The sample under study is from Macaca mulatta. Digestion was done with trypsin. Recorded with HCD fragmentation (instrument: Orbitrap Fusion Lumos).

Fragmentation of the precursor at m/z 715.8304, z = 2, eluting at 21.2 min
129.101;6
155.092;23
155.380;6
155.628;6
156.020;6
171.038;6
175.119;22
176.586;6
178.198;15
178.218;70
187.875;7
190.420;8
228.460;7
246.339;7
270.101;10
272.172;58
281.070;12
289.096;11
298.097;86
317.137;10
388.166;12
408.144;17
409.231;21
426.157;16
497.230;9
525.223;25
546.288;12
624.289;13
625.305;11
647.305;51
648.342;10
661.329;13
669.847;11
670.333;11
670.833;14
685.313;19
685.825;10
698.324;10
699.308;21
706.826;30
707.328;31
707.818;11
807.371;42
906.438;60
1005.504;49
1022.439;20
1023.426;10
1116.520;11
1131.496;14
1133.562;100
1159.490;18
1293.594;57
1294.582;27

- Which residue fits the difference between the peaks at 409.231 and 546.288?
  The step is 137.057; histidine (H) has residue mass 137.059 and matches it.

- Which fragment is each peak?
  175.119: y1, 270.101: a2, 272.172: y2, 289.096: int. C(+57.02)Q, 298.097: b2, 388.166: int. C(+57.02)QV, 408.144: b3-H2O, 409.231: y3, 426.157: b3, 497.230: a4, 525.223: b4, 546.288: y4, 624.289: b5, 647.305: y10++, 706.826: prec-H2O++, 707.328: prec-H2O++ isotope, 807.371: y6, 906.438: y7, 1005.504: y8, 1022.439: b8, 1131.496: a9, 1133.562: y9, 1159.490: b9, 1293.594: y10

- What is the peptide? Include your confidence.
  1) HC(+57.02)QVVC(+57.02)THHPR: 99%

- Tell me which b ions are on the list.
  b2, b3, b4, b5, b8 and b9.

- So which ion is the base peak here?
  m/z 1133.562 is labelled y9, which refers to the last 9 residues (QVVCTHHPR), charge 1+.

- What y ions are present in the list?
  y1, y2, y3, y4, y6, y7, y8, y9 and y10.